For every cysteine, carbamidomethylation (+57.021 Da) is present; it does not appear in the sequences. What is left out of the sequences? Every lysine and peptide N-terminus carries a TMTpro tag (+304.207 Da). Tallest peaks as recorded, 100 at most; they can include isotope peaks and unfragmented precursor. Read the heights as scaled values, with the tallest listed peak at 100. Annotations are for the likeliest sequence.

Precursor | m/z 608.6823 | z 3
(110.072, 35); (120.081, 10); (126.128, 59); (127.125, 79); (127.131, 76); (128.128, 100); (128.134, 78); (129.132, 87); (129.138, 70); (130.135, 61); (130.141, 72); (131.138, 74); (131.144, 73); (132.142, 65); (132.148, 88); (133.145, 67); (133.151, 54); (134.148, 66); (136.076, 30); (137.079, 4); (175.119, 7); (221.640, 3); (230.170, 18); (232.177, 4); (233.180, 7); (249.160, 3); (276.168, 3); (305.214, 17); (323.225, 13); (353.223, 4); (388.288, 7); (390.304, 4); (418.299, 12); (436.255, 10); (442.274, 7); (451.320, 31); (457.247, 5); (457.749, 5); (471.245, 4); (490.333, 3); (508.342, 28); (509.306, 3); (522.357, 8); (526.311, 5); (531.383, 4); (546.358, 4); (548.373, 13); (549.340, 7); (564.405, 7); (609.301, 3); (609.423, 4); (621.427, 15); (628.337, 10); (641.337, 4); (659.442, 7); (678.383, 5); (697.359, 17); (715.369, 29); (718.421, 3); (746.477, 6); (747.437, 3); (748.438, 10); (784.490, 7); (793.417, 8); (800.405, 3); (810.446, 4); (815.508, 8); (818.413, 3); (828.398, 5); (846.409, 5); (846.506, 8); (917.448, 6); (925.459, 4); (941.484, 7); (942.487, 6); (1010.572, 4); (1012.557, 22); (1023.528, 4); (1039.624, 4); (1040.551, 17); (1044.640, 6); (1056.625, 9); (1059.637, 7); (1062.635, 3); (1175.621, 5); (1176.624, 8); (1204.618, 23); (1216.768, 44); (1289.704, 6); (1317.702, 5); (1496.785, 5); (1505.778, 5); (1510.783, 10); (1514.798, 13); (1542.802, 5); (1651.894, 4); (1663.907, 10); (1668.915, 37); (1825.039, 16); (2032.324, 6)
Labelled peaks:
y1: 451.320
y2: 508.342
y3: 621.427
y4: 784.490
b4: 810.446
b5: 941.484
b5++: 471.245
b6: 1040.551
y2-H2O: 490.333
b4-NH3: 793.417
b6-NH3: 1023.528
a6: 1012.557
immonium Y: 136.076
cleaved tag: 305.214
tag reporter: 126.128
tag reporter: 127.125
tag reporter: 127.131
tag reporter: 128.128
tag reporter: 128.134
tag reporter: 129.132
tag reporter: 129.138
tag reporter: 130.135
tag reporter: 130.141
tag reporter: 131.138
tag reporter: 131.144
tag reporter: 132.142
tag reporter: 132.148
tag reporter: 133.145
tag reporter: 133.151
tag reporter: 134.148
immonium Y 13C: 137.079
b5 13C: 942.487
Interpretation: REYGMVYLGK [99%]
Theoretical neutral mass: 1823.0261 Da | Error: -0.5 ppm | Explained intensity: 70% | Bond coverage: 6 of 9 | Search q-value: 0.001 | Taxon: Python bivittatus | Measured neutral mass: 1823.025 Da | Residues the ladder does not order: R1-G4

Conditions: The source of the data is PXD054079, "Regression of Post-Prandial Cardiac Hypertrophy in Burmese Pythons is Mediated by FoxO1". Source species: Python bivittatus. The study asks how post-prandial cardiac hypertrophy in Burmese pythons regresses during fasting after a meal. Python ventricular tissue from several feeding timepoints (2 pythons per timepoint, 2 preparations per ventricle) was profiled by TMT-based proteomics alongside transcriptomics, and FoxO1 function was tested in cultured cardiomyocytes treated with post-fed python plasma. Proteins were subjected to digestion with trypsin. The instrument was Q Exactive HF-X. The software merged each recognised isotope cluster into one peak at charge 1.